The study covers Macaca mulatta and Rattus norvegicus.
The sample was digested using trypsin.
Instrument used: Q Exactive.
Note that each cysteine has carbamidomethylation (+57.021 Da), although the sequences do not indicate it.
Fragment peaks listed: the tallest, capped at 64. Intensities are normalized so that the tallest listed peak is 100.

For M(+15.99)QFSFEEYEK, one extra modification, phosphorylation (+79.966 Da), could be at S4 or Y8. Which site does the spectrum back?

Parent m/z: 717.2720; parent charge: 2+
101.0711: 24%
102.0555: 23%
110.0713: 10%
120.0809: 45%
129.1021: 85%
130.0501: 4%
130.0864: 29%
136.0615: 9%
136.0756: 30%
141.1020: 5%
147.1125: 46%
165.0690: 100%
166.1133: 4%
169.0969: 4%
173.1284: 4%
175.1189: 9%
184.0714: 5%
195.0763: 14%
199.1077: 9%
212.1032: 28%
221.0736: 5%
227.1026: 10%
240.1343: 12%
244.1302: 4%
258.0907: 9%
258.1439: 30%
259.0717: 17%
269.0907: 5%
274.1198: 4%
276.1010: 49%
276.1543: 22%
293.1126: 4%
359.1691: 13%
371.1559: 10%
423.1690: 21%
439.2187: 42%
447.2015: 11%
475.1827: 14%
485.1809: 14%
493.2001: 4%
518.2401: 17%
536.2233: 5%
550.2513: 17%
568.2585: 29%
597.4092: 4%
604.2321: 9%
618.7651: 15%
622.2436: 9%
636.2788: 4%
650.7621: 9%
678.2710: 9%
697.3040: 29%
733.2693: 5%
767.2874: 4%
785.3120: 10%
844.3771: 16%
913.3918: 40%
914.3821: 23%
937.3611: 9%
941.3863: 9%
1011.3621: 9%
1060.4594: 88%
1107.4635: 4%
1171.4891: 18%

The modification sits at S4, so the peptide is M(+15.99)QFS(+79.97)FEEYEK. S4, not Y8, is consistent with y_3 at 439.2187, y_4 at 568.2585 and y_5 at 697.3040.

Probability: 99%
Peaks accounted for:
101.0711: imm Q
102.0555: imm E
120.0809: imm F
129.1021: y_1-H2O
130.0864: y_1-NH3
136.0756: imm Y
147.1125: y_1
212.1032: b_2-CH4SO
258.0907: b_2-H2O
258.1439: y_2-H2O
259.0717: b_2-NH3
276.1010: b_2
276.1543: y_2
293.1126: int. EY
359.1691: b_3-CH4SO
423.1690: b_3
439.2187: y_3
550.2513: y_4-H2O
568.2585: y_4
697.3040: y_5
844.3771: y_6
913.3918: y_7-H3PO4
1011.3621: y_7
1060.4594: y_8-H3PO4